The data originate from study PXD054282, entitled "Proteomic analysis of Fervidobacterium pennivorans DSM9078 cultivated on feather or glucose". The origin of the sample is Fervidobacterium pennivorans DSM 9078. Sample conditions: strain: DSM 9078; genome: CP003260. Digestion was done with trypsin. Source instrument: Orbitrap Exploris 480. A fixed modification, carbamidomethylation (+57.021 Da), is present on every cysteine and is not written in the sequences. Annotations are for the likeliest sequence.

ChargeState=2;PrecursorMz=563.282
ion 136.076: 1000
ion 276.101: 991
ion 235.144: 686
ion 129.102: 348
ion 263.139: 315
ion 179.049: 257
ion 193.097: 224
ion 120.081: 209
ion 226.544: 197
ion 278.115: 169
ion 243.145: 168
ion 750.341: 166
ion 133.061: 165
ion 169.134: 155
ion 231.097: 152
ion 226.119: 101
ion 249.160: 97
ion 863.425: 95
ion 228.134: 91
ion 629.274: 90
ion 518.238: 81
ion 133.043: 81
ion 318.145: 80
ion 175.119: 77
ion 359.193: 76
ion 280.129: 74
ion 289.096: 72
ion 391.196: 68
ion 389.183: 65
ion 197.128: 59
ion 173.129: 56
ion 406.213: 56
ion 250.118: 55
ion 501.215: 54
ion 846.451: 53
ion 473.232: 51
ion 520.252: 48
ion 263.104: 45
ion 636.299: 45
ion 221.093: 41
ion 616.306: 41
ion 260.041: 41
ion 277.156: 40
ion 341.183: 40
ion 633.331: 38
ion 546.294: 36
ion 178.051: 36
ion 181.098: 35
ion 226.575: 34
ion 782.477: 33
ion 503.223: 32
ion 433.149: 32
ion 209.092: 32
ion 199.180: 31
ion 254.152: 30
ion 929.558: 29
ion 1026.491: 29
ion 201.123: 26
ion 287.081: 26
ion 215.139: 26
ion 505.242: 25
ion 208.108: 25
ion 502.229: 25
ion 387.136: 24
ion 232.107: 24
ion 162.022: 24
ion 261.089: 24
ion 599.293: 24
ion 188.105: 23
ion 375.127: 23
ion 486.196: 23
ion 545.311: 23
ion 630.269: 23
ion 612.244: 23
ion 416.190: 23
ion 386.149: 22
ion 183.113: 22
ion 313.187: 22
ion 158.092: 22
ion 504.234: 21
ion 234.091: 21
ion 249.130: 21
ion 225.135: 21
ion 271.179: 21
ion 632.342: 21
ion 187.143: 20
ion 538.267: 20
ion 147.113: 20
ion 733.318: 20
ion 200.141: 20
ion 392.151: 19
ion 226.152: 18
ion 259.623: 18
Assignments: Imm-Y (136.076), y2 (231.097), a2 (235.144), b2 (263.139), y3-H2O (341.183), y3 (359.193), internal-YIN (391.196), y4 (473.232), internal-INYN (505.242), internal-NYNK (520.252), y5 (636.299), y6-NH3 (733.318), y6 (750.341), y7 (863.425), y8 (1026.491)
Proposed peptides:
  VYINYNKPD [almost certain]
Modifications: none | Molecular formula: C52H76N12O16 | Theoretical neutral mass: 1124.5502 Da | Matched intensity: 34% | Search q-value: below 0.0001 | Cleavage: one end was not made by the enzyme